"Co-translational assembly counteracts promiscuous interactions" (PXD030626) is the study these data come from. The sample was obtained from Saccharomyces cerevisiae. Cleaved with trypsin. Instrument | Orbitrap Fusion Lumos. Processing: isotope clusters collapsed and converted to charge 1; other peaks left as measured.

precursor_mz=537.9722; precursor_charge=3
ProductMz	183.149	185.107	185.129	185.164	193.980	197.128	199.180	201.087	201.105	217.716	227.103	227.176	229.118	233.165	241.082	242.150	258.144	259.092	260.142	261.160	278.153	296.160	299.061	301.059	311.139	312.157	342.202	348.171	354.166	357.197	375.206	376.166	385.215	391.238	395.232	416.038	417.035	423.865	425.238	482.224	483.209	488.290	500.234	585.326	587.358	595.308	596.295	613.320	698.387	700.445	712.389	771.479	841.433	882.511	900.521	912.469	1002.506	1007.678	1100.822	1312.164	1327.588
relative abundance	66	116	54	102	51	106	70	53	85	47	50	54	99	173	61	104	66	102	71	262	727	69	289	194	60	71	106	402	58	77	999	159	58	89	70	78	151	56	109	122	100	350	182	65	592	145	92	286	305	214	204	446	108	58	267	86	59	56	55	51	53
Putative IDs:
* QIEELVEAIVLPMK, probability 99%
PTMs: none
Matched intensity: 61%
Bond coverage: 10 of 13
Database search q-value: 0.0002
From protein: 26S proteasome regulatory subunit 6A (RPT5, P33297)
Taxon: Saccharomyces cerevisiae
Neutral mass: 1610.895 Da
Residues the ladder does not order: Q1-I2, M13-K14
Fragment ions: 278.153 [y2], 375.206 [y3], 488.290 [y4], 587.358 [y5], 700.445 [y6], 771.479 [y7], 900.521 [y8], 242.150 [b2], 500.234 [b4], 613.320 [b5], 712.389 [b6], 841.433 [b7], 912.469 [b8], 260.142 [y2-18], 357.197 [y3-18], 882.511 [y8-18], 354.166 [b3-17], 482.224 [b4-18], 483.209 [b4-17], 595.308 [b5-18], 596.295 [b5-17], 585.326 [a5], 185.129 [AI internal], 201.087 [EA internal], 229.118 [VE internal], 241.082 [EE-18 internal], 259.092 [EE internal], 342.202 [ELV internal]